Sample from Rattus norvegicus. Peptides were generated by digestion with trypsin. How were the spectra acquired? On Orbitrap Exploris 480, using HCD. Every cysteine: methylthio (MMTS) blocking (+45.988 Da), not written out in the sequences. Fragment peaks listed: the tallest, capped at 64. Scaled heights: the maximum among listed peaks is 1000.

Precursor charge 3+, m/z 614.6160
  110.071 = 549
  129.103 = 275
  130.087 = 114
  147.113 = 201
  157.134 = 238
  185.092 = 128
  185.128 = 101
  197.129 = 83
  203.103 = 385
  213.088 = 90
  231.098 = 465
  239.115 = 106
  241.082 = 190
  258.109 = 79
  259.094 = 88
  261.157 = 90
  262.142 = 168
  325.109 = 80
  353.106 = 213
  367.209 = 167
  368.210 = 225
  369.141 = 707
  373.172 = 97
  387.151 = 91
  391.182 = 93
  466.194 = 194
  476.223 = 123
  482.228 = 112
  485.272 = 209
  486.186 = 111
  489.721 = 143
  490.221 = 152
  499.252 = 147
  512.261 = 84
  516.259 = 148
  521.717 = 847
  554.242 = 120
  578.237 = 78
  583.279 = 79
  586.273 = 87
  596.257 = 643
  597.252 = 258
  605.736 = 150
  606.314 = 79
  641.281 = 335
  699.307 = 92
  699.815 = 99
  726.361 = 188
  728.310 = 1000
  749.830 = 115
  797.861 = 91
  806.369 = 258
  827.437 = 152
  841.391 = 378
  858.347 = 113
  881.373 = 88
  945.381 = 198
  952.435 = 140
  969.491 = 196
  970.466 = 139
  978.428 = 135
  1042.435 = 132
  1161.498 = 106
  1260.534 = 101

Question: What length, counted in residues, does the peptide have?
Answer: Length: 16 residues.

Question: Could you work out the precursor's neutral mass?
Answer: The value is 1840.826 Da, the product of (m/z − 1.00728) and 3.

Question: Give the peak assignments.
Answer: 110.07 (imm. H); 129.10 (y1-H2O); 130.09 (y1-NH3); 147.11 (y1); 203.10 (a2); 213.09 (b2-H2O); 231.10 (b2); 261.16 (y2); 512.26 (y4); 699.31 (y12^2); 699.82 (y12^2 13C); 726.36 (y6); 749.83 (y13^2); 797.86 (y14-NH3^2); 806.37 (y14^2); 1161.50 (y10); 1260.53 (y11)

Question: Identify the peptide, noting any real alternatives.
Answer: TEITHVGTCQDVNHNK - high, 99%

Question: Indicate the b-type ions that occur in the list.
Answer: b2.